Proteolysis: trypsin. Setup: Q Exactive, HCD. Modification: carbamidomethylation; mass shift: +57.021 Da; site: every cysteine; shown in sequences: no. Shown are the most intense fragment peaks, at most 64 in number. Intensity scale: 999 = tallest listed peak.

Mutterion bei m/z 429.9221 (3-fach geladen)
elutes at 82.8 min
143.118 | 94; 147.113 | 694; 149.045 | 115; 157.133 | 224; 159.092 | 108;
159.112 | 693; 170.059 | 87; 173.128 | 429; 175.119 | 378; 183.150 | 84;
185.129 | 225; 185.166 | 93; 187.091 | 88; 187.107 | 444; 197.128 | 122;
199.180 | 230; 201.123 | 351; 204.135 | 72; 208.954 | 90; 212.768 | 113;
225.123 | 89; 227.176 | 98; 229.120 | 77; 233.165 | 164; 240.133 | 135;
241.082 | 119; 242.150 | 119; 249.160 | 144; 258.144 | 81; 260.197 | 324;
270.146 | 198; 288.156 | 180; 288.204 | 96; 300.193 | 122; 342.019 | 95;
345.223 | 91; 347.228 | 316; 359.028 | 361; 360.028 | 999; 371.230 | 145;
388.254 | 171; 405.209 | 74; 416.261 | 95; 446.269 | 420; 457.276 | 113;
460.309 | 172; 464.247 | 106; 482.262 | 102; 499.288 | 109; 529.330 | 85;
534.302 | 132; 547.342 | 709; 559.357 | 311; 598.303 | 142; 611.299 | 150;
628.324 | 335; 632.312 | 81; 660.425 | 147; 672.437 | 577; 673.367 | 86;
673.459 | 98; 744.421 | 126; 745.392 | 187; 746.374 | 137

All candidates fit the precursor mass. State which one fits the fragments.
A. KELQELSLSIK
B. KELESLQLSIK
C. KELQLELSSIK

KELQELSLSIK, candidate A.

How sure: 0.99
Ions assigned: y1 at 147.113 | b2-H2O at 240.133 | b2 at 258.144 | y2 at 260.197 | int SLS-H2O at 270.146 | int SLS at 288.156 | y3 at 347.228 | b3 at 371.230 | y4 at 460.309 | b4-NH3 at 482.262 | b4 at 499.288 | y5-H2O at 529.330 | y5 at 547.342 | b5-NH3 at 611.299 | b5 at 628.324 | y6 at 660.425